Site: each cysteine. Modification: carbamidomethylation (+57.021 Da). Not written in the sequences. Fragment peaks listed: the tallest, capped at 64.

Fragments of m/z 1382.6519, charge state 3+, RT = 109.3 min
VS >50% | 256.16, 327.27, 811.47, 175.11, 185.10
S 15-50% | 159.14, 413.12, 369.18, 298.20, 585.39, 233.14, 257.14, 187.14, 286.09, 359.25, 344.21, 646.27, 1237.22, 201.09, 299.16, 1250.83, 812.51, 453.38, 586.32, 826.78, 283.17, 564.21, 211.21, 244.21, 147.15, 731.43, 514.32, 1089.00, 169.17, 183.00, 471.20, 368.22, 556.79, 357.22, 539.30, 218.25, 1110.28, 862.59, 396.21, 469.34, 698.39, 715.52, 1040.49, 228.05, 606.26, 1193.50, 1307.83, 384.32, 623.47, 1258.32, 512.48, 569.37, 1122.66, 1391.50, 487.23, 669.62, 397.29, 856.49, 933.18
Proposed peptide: AALALGSPYTAMLFMGEEWGSSSPFQFFSSHPEPELAR
Match confidence: weak, 60%
Other contenders: something else (weak, 40%)
Matched peaks:
b3	256.16
b4	327.27
y7	811.47
y1	175.11
Imm-W	159.14
y5	585.39
y3	359.25
y7 isotope	812.51
y4-17	471.20
a6	469.34
y10	1122.66

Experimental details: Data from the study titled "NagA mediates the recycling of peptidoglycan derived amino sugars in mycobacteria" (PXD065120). Derived from Mycolicibacterium smegmatis. Conditions of this sample: material: whole cells; medium: Middlebrook 7H9; time: mid-exponential phase (OD600 0.8); genotype: wild type. Proteins were digested with trypsin. The spectra were recorded on Orbitrap Fusion. Fragment m/z values are accurate only to about 0.5.